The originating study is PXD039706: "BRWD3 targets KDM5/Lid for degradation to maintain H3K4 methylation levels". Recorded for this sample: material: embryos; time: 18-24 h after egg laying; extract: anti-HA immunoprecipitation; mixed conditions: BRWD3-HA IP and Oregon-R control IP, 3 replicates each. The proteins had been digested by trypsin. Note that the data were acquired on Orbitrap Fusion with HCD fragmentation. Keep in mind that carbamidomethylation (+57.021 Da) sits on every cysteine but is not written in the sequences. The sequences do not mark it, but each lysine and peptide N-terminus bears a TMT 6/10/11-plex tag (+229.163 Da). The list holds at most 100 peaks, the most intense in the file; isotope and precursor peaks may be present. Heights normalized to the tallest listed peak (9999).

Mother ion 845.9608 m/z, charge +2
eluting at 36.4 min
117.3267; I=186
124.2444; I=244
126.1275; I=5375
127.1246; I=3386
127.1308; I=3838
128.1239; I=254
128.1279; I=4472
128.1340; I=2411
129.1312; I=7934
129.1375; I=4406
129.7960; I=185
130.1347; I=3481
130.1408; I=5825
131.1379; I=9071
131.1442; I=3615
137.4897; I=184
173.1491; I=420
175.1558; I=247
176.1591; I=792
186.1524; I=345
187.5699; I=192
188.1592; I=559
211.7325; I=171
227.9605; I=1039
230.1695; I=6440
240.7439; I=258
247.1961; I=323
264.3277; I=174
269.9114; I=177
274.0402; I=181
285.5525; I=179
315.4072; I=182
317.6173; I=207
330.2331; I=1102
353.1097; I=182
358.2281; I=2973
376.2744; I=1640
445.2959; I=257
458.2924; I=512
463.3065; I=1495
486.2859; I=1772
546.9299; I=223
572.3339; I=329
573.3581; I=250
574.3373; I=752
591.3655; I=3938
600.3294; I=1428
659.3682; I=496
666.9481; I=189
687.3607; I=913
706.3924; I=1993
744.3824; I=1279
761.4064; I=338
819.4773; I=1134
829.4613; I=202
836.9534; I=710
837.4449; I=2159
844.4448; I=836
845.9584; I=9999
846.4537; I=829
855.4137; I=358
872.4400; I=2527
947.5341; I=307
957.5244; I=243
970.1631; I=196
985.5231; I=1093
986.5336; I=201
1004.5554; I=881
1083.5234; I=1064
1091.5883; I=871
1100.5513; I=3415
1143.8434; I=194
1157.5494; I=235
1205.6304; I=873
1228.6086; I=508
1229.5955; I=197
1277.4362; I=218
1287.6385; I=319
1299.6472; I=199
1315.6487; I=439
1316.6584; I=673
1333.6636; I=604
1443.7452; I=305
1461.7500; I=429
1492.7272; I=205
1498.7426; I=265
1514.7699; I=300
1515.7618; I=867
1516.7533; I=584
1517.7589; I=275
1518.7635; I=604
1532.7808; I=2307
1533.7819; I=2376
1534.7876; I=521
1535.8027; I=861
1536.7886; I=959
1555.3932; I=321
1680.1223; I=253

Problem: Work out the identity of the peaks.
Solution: 376.2744 y1; 463.3065 y2; 591.3655 y3; 706.3924 y4; 819.4773 y5; 947.5341 y6; 1004.5554 y7; 1091.5883 y8; 1205.6304 y9; 358.2281 b1; 486.2859 b2; 600.3294 b3; 687.3607 b4; 744.3824 b5; 872.4400 b6; 985.5231 b7; 1100.5513 b8; 1228.6086 b9; 1315.6487 b10; 445.2959 y2-H2O; 573.3581 y3-H2O; 574.3373 y3-NH3; 1316.6584 y10-NH3; 855.4137 b6-NH3; 1083.5234 b8-NH3; 330.2331 a1; 458.2924 a2; 572.3339 a3; 659.3682 a4; 844.4448 a6; 957.5244 a7; 1287.6385 a10; 836.9534 precursor-H2O(2+); 837.4449 precursor-NH3(2+); 845.9584 precursor(2+); 230.1695 tag ion; 126.1275 reporter ion; 127.1246 reporter ion; 127.1308 reporter ion; 128.1239 reporter ion; 128.1279 reporter ion; 128.1340 reporter ion; 129.1312 reporter ion; 129.1375 reporter ion; 130.1347 reporter ion; 130.1408 reporter ion; 131.1379 reporter ion; 131.1442 reporter ion; 846.4537 precursor(2+) M+1; 986.5336 b7 M+1

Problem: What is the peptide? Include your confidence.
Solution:
1. QQNSGQIDQSK, 99%

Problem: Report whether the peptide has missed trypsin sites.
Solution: Missed cleavages: none.

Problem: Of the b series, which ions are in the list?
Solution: b1, b2, b3, b4, b5, b6, b7, b8, b9 and b10.

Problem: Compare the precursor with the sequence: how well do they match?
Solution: Compared with the calculated m/z (845.9599), the error amounts to +1.1 ppm.

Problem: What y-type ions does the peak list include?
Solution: y1, y2, y3, y4, y5, y6, y7, y8 and y9.